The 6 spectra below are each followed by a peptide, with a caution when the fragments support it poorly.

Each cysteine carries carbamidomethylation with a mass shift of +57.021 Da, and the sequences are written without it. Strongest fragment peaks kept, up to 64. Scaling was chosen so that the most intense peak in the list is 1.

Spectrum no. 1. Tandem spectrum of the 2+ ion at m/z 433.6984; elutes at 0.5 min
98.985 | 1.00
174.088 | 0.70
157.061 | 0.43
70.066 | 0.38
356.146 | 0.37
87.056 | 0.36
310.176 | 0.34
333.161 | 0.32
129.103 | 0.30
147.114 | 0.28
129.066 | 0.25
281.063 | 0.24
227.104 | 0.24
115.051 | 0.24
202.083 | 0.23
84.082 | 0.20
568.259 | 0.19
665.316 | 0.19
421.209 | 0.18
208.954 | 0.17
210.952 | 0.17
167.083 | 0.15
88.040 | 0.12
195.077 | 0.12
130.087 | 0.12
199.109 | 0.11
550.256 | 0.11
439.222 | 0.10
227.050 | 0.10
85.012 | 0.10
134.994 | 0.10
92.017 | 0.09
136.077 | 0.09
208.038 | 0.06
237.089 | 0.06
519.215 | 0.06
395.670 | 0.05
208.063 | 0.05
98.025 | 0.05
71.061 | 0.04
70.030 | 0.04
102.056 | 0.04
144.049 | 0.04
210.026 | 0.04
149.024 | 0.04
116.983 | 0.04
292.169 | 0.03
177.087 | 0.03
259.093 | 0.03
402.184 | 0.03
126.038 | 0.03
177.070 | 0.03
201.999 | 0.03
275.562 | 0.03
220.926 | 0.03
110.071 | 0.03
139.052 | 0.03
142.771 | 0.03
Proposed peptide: NSPEEYK (confidence 99%)
Theoretical neutral mass: 865.3818 Da
Stretches of unproven order: N1-S2
Interpreted peaks:
70.066: imm P
84.082: imm K-17
87.056: a(1)
102.056: imm E
129.103: y(1)-18
130.087: y(1)-17
136.077: imm Y
147.114: y(1)
174.088: a(2)
202.083: b(2)
310.176: y(2)
333.161: y(5)^2+
356.146: internal-PEE
421.209: y(3)-18
439.222: y(3)
550.256: y(4)-18
568.259: y(4)
665.316: y(5)

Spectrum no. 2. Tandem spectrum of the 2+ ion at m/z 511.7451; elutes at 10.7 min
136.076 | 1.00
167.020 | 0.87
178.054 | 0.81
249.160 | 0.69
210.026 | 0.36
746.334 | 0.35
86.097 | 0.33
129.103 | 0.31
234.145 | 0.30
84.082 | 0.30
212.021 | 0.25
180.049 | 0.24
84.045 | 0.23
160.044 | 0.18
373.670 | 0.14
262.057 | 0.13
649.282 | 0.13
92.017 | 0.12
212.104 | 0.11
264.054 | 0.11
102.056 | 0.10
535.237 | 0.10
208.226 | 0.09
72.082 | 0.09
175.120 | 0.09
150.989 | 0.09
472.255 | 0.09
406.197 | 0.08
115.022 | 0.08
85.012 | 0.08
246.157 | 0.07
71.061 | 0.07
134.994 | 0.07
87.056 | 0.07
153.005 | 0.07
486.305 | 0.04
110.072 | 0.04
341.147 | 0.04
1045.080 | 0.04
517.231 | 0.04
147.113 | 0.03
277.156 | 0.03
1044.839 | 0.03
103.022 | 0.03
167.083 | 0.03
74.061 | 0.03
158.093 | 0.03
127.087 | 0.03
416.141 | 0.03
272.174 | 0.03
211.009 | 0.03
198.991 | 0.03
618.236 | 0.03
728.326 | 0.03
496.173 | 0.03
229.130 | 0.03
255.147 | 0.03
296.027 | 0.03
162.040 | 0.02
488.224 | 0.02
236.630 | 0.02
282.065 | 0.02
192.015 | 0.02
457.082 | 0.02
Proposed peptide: YLPNEGDSK (confidence 99%)
Theoretical neutral mass: 1021.4716 Da
Stretches of unproven order: Y1-L2, G6-D7
Interpreted peaks:
84.045: imm E-18
84.082: imm K-17
86.097: imm L/I
87.056: imm N
102.056: imm E
129.103: y(1)-18
136.076: imm Y
147.113: y(1)
234.145: y(2)
249.160: a(2)
277.156: b(2)
341.147: internal-PNE
373.670: y(7)^2+
406.197: y(4)
416.141: internal-NEGD
517.231: y(5)-18
535.237: y(5)
649.282: y(6)
728.326: y(7)-18
746.334: y(7)

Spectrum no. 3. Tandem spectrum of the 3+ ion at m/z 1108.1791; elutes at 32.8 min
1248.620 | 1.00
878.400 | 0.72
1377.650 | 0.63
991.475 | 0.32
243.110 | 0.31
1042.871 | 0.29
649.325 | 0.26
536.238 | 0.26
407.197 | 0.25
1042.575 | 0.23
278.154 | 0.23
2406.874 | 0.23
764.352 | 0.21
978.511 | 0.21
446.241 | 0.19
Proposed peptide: NQKVTIMYYCDADNNLEGSLLNDIEEMK selected as M+2 (confidence 85%)
Theoretical neutral mass: 3319.5047 Da
Stretches of unproven order: N1-Q2, K3-Y8, Y9-L16, G18-L20, M27-K28
Interpreted peaks:
243.110: b(2)
278.154: y(2)
407.197: y(3)
536.238: y(4)
649.325: y(5)
764.352: y(6)
878.400: y(7)
978.511: b(8)
991.475: y(8)
1248.620: y(11)
1377.650: y(12)

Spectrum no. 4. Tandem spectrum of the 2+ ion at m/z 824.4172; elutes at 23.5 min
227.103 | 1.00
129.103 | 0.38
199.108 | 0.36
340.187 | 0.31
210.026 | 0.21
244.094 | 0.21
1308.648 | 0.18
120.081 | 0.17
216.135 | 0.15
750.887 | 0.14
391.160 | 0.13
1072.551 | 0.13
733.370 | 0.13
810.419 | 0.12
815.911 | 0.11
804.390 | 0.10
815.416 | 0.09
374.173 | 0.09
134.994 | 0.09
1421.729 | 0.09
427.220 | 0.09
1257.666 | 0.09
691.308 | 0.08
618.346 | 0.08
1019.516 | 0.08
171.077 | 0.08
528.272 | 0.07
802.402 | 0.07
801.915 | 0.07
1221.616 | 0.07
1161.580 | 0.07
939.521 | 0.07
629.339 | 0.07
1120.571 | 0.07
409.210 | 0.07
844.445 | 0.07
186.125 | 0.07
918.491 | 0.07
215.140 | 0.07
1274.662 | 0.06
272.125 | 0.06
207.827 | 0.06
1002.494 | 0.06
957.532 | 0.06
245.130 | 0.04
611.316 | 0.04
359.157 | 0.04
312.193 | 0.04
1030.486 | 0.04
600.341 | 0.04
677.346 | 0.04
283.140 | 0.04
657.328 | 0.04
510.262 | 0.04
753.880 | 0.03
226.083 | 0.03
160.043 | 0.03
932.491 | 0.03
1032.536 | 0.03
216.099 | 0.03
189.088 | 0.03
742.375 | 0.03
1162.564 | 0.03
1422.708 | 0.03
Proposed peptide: unassigned

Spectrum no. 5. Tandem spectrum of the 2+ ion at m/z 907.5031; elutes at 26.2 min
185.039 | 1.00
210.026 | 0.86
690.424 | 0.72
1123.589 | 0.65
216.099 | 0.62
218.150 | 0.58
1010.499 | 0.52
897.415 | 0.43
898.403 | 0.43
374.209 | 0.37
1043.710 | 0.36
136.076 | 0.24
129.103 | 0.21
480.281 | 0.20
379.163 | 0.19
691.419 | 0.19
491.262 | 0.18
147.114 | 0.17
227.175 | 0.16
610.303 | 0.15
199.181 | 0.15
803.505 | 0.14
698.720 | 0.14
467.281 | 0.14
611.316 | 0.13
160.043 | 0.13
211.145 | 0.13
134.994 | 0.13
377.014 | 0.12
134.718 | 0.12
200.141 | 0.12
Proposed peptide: ILMHDESAIIPIYVAK selected as M+1 (confidence 99%)
Theoretical neutral mass: 1811.9855 Da
Stretches of unproven order: M3-D5, E6-A8, P11-I12, Y13-V14
Interpreted peaks:
129.103: y(1)-18
136.076: imm Y
147.114: y(1)
199.181: a(2)
200.141: y(2)-18
211.145: internal-IP
218.150: y(2)
227.175: b(2)
374.209: internal-PIY
480.281: y(4)
610.303: b(5)
690.424: y(6)
803.505: y(7)
897.415: b(8)
1010.499: b(9)
1123.589: b(10)

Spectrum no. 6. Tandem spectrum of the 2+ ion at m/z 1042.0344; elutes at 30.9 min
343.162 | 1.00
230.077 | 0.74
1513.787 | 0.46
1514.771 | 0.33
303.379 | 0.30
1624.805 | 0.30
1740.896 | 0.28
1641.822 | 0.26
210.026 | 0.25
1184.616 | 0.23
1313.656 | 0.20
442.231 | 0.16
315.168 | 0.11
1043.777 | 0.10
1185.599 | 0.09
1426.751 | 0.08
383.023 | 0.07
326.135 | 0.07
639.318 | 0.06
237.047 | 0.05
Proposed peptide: NDIVQSLEKAVD(-h2o)MYKYGK (confidence 30%)
Interpreted peaks:
230.077: b(2)
315.168: a(3)
326.135: b(3)-17
343.162: b(3)
442.231: b(4)
639.318: b(6)-18
1184.616: y(10)
1313.656: y(11)
1426.751: y(12)
1513.787: y(13)
1624.805: y(14)-17
1641.822: y(14)
1740.896: y(15)

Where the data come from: The protease here was trypsin. These are HCD spectra acquired on Q Exactive HF.